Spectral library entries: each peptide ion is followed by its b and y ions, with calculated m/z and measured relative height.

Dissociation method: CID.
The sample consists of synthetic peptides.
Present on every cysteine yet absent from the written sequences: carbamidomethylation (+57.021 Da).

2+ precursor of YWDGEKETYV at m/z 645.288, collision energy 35
281.150[17.4] y2,
320.171[0.6] y5++,
350.150[42.2] b2,
382.197[3.3] y3,
390.172[1.1] b6++,
413.203[2.9] y7++,
465.177[24.7] b3,
505.217[7.5] b8++,
511.240[4.9] y4,
522.198[28.7] b4,
563.756[30.2] y9++,
586.748[57.3] b9++,
639.335[6.5] y5,
651.241[15.5] b5,
768.377[4.0] y6,
779.336[4.6] b6,
825.399[26.1] y7,
908.378[11.3] b7,
940.426[100.0] y8,
1009.426[40.8] b8,
1126.505[2.3] y9,
1172.490[29.2] b9

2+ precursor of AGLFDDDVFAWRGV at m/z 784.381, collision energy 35
242.150[2.2] b3,
331.209[35.7] y3,
389.218[3.5] b4,
475.248[0.5] y8++,
504.245[7.5] b5,
517.288[64.2] y4,
532.762[0.4] y9++,
588.325[70.8] y5,
590.275[1.1] y10++,
619.272[8.8] b6,
663.809[10.7] y11++,
697.330[65.6] b12++,
720.351[4.8] y12++,
725.841[13.1] b13++,
734.299[13.4] b7,
735.394[100.0] y6,
748.862[1.5] y13++,
833.368[33.3] b8,
834.462[28.9] y7,
949.489[17.8] y8,
980.436[28.0] b9,
1051.473[30.4] b10,
1064.516[22.7] y9,
1179.543[36.1] y10,
1237.552[28.4] b11,
1326.611[11.9] y11,
1393.654[1.1] b12,
1439.695[0.2] y12,
1450.675[0.2] b13,
1496.717[0.1] y13

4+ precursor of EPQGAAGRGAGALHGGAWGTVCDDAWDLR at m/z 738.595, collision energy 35
227.103[0.5] b2,
288.203[4.3] y2,
295.158[0.5] y4++,
355.161[0.7] b3,
384.193[0.4] b8++,
388.190[1.1] y6++,
403.230[7.6] y3,
412.183[1.0] b4,
425.218[0.7] b14+++,
444.225[0.6] b15+++,
445.704[1.7] y7++,
448.223[0.3] b10++,
463.232[0.6] b16+++,
483.220[2.2] b5,
486.911[0.2] b17+++,
512.252[0.9] b12++,
525.719[18.2] y8++,
548.938[1.8] b18+++,
554.257[1.7] b6,
575.253[9.2] y9++,
589.309[22.6] y4,
601.628[6.2] b20+++,
605.934[2.4] y16+++,
611.278[1.2] b7,
625.777[4.1] y10++,
634.650[3.0] b21+++,
637.323[6.2] b14++,
654.288[3.4] y11++,
660.346[10.2] y5,
665.834[3.7] b15++,
686.315[4.9] y19+++,
687.994[4.7] b22+++,
694.345[5.8] b16++,
729.863[100.0] b17++,
747.328[0.9] y12++,
764.679[5.1] b24+++,
767.379[1.6] b8,
775.373[8.3] y6,
782.846[10.1] y13++,
788.358[9.3] b25+++,
800.042[1.1] y23+++,
811.357[2.1] y14++,
823.721[3.2] y24+++,
839.868[1.4] y15++,
847.400[3.0] y25+++,
850.384[8.8] b26+++,
851.414[3.3] b19++,
866.407[3.2] y26+++,
888.726[6.5] b27+++,
890.400[14.9] y7,
895.438[1.6] b10,
901.938[12.7] b20++,
908.397[2.5] y16++,
909.093[5.1] y27+++,
926.421[5.8] b28+++,
941.444[8.5] y28+++,
951.472[15.8] b21++,
952.460[6.4] b11,
1000.458[1.2] y18++,
1023.497[5.6] b12,
1031.487[3.3] b22++,
1050.431[33.2] y8,
1064.487[4.7] y20++,
1136.581[0.5] b13,
1146.514[1.0] b24++,
1149.499[2.5] y9,
1171.048[0.7] y22++,
1199.559[1.7] y23++,
1250.547[0.8] y10,
1270.596[0.1] y25++,
1273.640[3.1] b14,
1307.568[0.6] y11,
1330.661[1.0] b15,
1363.136[0.1] y27++,
1458.720[0.3] b17

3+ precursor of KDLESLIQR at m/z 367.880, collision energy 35
122.568[0.1] b2++,
152.092[1.4] y2++,
175.119[4.4] y1,
179.110[0.4] b3++,
208.634[34.8] y3++,
243.632[2.4] b4++,
244.129[1.4] b2,
265.176[13.8] y4++,
287.148[4.3] b5++,
303.178[62.8] y2,
308.692[12.3] y5++,
343.690[33.2] b6++,
357.213[4.1] b3,
373.214[0.4] y6++,
400.232[58.4] b7++,
416.262[100.0] y3,
429.756[1.1] y7++,
464.261[4.5] b8++,
486.256[12.8] b4,
487.269[5.6] y8++,
529.346[3.8] y4,
573.288[28.2] b5,
616.378[2.7] y5,
686.372[37.9] b6,
745.420[0.1] y6,
799.456[1.2] b7

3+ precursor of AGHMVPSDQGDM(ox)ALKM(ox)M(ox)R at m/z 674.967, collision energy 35
199.086[0.1] b4++,
235.099[0.2] y3++,
266.125[9.5] b3,
297.147[0.1] b6++,
299.146[0.5] y4++,
322.154[1.2] y2,
355.688[0.8] y5++,
391.207[0.5] y6++,
397.165[12.7] b4,
398.176[2.7] b8++,
462.206[0.4] b9++,
464.724[3.6] y7++,
469.190[3.7] y3,
490.716[0.9] b10++,
496.234[35.8] b5,
522.238[0.6] y8++,
548.230[0.8] b11++,
593.286[1.3] b6,
597.285[3.1] y4,
614.778[12.1] y10++,
621.748[2.0] b12++,
657.266[9.9] b13++,
680.318[0.1] b7,
710.369[1.3] y5,
713.808[0.8] b14++,
715.807[1.6] y12++,
764.334[100.0] y13++,
795.345[4.4] b8,
813.868[36.7] y14++,
851.373[0.2] b16++,
879.388[35.8] y15++,
923.404[0.5] b9,
924.891[0.7] b17++,
928.441[1.8] y7,
947.918[0.3] y16++,
976.428[0.2] y17++,
980.425[0.3] b10,
1043.468[0.2] y8,
1095.452[1.4] b11,
1100.490[0.6] y9,
1228.548[0.1] y10,
1242.488[0.1] b12,
1313.525[0.2] b13,
1426.609[0.3] b14,
1430.607[0.1] y12,
1527.660[0.1] y13

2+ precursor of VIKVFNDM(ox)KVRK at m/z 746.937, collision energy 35
213.160[0.5] b2,
303.214[8.7] y2,
341.255[14.8] b3,
351.221[3.6] b6++,
402.282[9.5] y3,
408.734[0.3] b7++,
440.323[37.1] b4,
482.252[15.4] b8++,
527.279[9.1] y8++,
530.377[10.9] y4,
546.299[3.6] b9++,
576.813[25.1] y9++,
587.392[14.3] b5,
640.861[100.0] y10++,
673.884[77.5] b11++,
677.413[63.2] y5,
697.403[27.5] y11++,
701.434[10.3] b6,
792.440[12.2] y6,
816.461[45.5] b7,
906.483[28.2] y7,
963.497[2.3] b8,
1053.551[72.0] y8,
1091.592[5.4] b9,
1152.619[41.8] y9,
1190.660[9.9] b10,
1280.714[11.3] y10,
1346.761[3.2] b11,
1393.798[0.4] y11

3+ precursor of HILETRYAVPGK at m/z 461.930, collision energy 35
147.113[4.9] y1,
151.097[0.1] y3++,
200.631[0.3] y4++,
204.134[6.5] y2,
236.150[0.8] y5++,
247.142[0.1] b4++,
251.150[41.1] b2,
301.187[46.3] y3,
317.682[0.5] y6++,
364.234[4.2] b3,
375.716[7.6] b6++,
395.732[0.9] y7++,
400.255[3.6] y4,
446.256[100.0] y8++,
457.248[0.2] b7++,
471.293[1.7] y5,
493.277[76.1] b4,
510.777[7.6] y9++,
542.301[42.7] b9++,
567.319[81.9] y10++,
594.325[0.6] b5,
619.338[31.1] b11++,
623.861[56.2] y11++,
634.356[5.4] y6,
750.426[0.9] b6,
790.457[0.4] y7,
891.505[0.8] y8,
913.489[0.2] b7,
984.526[3.4] b8,
1020.547[0.5] y9,
1083.595[5.8] b9,
1133.631[0.1] y10